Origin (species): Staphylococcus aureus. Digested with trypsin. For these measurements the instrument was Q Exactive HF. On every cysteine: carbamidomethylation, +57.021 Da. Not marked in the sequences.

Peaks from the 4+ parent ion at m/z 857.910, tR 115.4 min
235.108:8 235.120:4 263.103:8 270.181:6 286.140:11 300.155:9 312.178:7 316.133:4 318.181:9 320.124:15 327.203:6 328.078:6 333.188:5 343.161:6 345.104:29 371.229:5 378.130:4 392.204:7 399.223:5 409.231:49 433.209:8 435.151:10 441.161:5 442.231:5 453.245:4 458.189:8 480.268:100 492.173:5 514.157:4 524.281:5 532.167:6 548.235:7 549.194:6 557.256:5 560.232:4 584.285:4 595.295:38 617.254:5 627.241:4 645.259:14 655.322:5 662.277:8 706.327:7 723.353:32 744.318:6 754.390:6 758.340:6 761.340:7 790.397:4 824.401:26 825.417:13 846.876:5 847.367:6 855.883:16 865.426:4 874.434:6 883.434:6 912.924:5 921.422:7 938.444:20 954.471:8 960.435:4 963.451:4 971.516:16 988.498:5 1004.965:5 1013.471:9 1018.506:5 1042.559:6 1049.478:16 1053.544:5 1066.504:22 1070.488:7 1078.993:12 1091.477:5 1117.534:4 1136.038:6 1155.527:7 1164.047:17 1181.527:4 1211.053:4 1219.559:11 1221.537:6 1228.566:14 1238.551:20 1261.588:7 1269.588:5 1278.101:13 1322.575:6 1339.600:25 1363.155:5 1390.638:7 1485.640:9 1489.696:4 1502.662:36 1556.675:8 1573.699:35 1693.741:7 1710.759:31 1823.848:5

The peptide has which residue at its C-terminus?
Arginine (R).

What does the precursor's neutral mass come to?
The m/z less the proton mass (1.00728), all multiplied by 4, is 3427.611 Da.

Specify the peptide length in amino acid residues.
It contains 31 residues.

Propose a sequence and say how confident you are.
VLNDDFGLVEGLMTTIHAYTGDQNTQDAPHR (confidence 0.99)

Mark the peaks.
235.108 (int AY), 235.120 (int PH), 263.103 (int DF), 270.181 (int GLV), 286.140 (int VEG), 300.155 (int EGL), 312.178 (y2), 318.181 (int FGL), 320.124 (int DFG), 327.203 (b3), 343.161 (int LND), 345.104 (int NDD), 378.130 (int DDF), 392.204 (y3-NH3), 399.223 (int GLVE), 409.231 (y3), 433.209 (int DFGL), 435.151 (int DDFG), 442.231 (b4), 453.245 (int TTIH), 458.189 (int LNDD), 480.268 (y4), 492.173 (int NDDF), 557.256 (b5), 595.295 (y5), 706.327 (y6-NH3), 723.353 (y6), 744.318 (b7-NH3), 761.340 (b7), 824.401 (y7), 846.876 (y15-H2O^2), 847.367 (y15-NH3^2), 855.883 (y15^2), 874.434 (b8), 921.422 (y8-NH3), 938.444 (y8), 1004.965 (y18-NH3^2), 1013.471 (y18^2), 1049.478 (y9-NH3), 1066.504 (y9), 1070.488 (y19-NH3^2), 1078.993 (y19^2), 1155.527 (y21-NH3^2), 1164.047 (y21^2), 1181.527 (y10), 1219.559 (y22-H2O^2), 1228.566 (y22^2), 1238.551 (y11), 1269.588 (y23-NH3^2), 1278.101 (y23^2), 1322.575 (y12-NH3), 1339.600 (y12), 1363.155 (y25^2), 1485.640 (y13-NH3), 1502.662 (y13), 1556.675 (y14-NH3), 1573.699 (y14), 1693.741 (y15-NH3), 1710.759 (y15), 1823.848 (y16)